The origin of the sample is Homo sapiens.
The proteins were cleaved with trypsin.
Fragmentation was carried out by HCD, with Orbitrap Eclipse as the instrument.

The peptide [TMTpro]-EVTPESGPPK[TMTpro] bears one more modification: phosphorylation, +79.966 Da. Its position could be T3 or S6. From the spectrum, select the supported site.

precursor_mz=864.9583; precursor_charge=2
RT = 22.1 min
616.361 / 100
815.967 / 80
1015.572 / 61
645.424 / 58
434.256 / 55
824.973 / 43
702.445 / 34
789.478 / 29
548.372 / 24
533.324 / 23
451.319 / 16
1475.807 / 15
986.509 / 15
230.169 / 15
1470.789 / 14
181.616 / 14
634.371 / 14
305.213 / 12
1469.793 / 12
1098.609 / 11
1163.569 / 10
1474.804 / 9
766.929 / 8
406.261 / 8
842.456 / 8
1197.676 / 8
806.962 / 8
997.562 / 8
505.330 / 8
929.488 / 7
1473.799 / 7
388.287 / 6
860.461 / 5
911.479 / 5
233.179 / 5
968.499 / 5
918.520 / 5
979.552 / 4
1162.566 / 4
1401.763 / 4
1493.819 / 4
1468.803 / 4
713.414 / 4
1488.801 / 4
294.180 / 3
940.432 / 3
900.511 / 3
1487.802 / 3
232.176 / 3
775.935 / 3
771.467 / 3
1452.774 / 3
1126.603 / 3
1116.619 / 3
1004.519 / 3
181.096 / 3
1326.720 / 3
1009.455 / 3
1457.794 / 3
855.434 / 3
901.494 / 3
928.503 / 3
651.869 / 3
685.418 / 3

The location is T3: [TMTpro]-EVT[Phospho]PESGPPK[TMTpro]. T3, not S6, is consistent with y5 at 789.478, y6 at 918.520 and y7 at 1015.572.

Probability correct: 99%
Ions assigned: b3-H3PO4 = 616.36, precursor-H3PO4^2 = 815.97, y7 = 1015.57, y3 = 645.42, b1 = 434.26, y4 = 702.45, y5 = 789.48, y2 = 548.37, b2 = 533.32, y1 = 451.32, b7-H3PO4 = 986.51, whole tag = 305.21, y8-H3PO4 = 1098.61, a1 = 406.26, b5-H3PO4 = 842.46, y9-H3PO4 = 1197.68, y7-H2O = 997.56, a2 = 505.33, b6-H3PO4 = 929.49, y6 = 918.52, b4-H3PO4 = 713.41, b5 = 940.43, y6-H2O = 900.51, y5-H2O = 771.47, b6-H2O = 1009.46, y6-NH3 = 901.49, y4-NH3 = 685.42